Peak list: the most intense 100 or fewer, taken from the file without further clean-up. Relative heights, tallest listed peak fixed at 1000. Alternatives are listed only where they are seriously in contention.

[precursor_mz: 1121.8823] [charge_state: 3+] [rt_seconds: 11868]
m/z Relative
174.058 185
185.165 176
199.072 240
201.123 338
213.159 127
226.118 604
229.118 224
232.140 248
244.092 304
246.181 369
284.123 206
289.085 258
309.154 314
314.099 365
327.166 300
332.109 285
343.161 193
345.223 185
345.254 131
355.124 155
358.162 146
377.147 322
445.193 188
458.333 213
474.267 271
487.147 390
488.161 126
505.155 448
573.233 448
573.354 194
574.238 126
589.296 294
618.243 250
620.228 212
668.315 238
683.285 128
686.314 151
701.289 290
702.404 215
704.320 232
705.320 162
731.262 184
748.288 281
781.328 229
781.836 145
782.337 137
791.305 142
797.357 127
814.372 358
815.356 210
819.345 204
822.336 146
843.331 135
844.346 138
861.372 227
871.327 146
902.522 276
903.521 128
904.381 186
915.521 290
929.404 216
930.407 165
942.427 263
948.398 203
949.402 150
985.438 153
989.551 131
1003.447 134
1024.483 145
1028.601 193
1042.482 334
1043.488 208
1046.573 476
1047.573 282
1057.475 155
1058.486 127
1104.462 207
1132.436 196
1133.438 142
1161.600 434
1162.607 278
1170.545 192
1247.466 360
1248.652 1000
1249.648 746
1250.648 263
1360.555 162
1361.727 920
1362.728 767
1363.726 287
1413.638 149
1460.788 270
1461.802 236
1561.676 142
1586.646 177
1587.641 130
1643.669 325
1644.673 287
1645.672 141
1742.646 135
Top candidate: DLPQTMDQIQDQFNDLVISDGSSLEDLVVK at M+1 90%
Formula: C144H232N36O54S
Calculated mass: 3361.6235 Da
Bond coverage: 17 of 29
Source protein: Polyadenylate-binding protein-interacting protein 2 (PAIP2, Q9BPZ3)
Residues: 79-108
Precursor neutral mass: 3362.625 Da (M+1 peak)
Labelled peaks:
- 201.12: a_2
- 229.12: b_2
- 246.18: y_2
- 309.15: internal PQT-H2O
- 327.17: internal PQT
- 343.16: internal NDL
- 345.25: y_3
- 358.16: internal LED
- 377.15: internal FND
- 445.19: internal SLED
- 458.33: y_4
- 573.23: internal PQTMD
- 573.35: y_5
- 574.24: internal PQTMD isotope
- 668.32: b_6-H2O
- 686.31: b_6
- 701.29: internal PQTMDQ
- 702.40: y_6
- 902.52: y_8
- 903.52: y_8 isotope
- 929.40: b_8
- 930.41: b_8 isotope
- 989.55: y_9
- 1024.48: b_9-H2O
- 1042.48: b_9
- 1043.49: b_9 isotope
- 1046.57: y_10
- 1047.57: y_10 isotope
- 1161.60: y_11
- 1162.61: y_11 isotope
- 1170.55: b_10
- 1361.73: y_13
- 1362.73: y_13 isotope
- 1363.73: y_13 2nd isotope
- 1413.64: b_12
- 1460.79: y_14
- 1461.80: y_14 isotope

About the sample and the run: Sample organism: Homo sapiens. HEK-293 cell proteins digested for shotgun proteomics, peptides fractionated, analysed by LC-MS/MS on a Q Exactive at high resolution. Sample details: strain: HEK-293; material: cells; method: Q Exactive shotgun LC-MS/MS. Peptides were generated by digestion with trypsin. Peptides were fragmented with HCD.